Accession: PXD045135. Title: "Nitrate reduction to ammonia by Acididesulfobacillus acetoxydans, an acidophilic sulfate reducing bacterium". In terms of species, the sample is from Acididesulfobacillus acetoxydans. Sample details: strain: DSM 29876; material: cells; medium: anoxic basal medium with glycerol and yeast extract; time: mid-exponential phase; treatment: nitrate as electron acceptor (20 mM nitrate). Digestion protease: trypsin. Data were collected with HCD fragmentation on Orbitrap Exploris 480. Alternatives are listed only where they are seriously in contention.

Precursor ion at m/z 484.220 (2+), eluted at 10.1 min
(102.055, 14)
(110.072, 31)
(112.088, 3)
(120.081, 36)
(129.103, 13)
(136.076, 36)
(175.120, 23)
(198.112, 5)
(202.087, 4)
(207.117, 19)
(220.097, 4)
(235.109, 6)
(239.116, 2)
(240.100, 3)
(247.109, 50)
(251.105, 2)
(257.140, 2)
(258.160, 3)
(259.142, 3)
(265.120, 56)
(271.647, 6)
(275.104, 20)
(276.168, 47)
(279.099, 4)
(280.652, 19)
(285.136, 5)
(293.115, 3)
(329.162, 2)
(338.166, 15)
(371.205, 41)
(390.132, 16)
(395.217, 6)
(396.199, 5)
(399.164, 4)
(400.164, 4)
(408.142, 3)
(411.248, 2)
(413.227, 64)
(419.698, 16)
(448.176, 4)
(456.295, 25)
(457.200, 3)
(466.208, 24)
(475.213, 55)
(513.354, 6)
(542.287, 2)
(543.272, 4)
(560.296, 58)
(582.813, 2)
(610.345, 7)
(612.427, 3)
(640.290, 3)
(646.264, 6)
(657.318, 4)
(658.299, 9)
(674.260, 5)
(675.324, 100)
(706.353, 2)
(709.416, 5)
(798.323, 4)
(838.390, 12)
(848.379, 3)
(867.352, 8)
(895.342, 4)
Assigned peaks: y1+ +R (175.12), y2+ +T (276.17), y3+ +H (413.23), y4+ +F (560.30), y4++ (280.65), y5+ +D (675.32), y5++ (338.17), y6+ +Y (838.39), y6++ (419.70), b2+ +EY (293.12), b3+ +D (408.14), y2-H2O+ (258.16), y2-NH3+ (259.14), y3-H2O+ (395.22), y3-NH3+ (396.20), y4-H2O+ (542.29), y4-NH3+ (543.27), y4-H2O++ (271.65), y5-H2O+ (657.32), y5-NH3+ (658.30), y5-H2O++ (329.16), b2-H2O+ (275.10), b3-H2O+ (390.13), b5-H2O+ (674.26), a1+ (102.06), a2+ (265.12), precursor-H2O++ (475.21), int. HT (239.12), int. YD-CO (251.11), int. FH-CO (257.14), int. YD (279.10), int. FH (285.14), int. DFH (400.16), imm(H) (110.07), imm(R-NH3) (112.09), imm(F) (120.08), imm(Y) (136.08)
Sequence: EYDFHTR
Probability correct: 0.99
Monoisotopic mass: 966.4195 Da; Bonds covered: 6 of 6; Observed mass: 966.425 Da; Order taken from the database: none